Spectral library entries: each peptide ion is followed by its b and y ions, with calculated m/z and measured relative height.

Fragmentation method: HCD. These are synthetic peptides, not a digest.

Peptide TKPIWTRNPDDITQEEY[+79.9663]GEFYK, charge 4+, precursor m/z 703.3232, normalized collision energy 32
147.113 | 300 "y1"
230.150 | 550 "b2"
310.176 | 390 "y2"
457.245 | 300 "y3"
508.194 | 130 "y7++"
513.604 | 60 "b13+++"
586.287 | 80 "y4"
599.304 | 40 "b15+++"
605.322 | 220 "b10++"
626.366 | 40 "b5"
636.745 | 70 "y9++"
642.318 | 40 "b16+++"
643.309 | 530 "y5"
662.836 | 1000 "b11++"
719.378 | 720 "b12++"
769.902 | 280 "b13++"
833.931 | 180 "b14++"
886.338 | 600 "y6"
898.452 | 200 "b15++"
962.974 | 60 "b16++"
1015.381 | 390 "y7"
1144.423 | 230 "y8"
1373.530 | 80 "y10"
1437.749 | 70 "b12"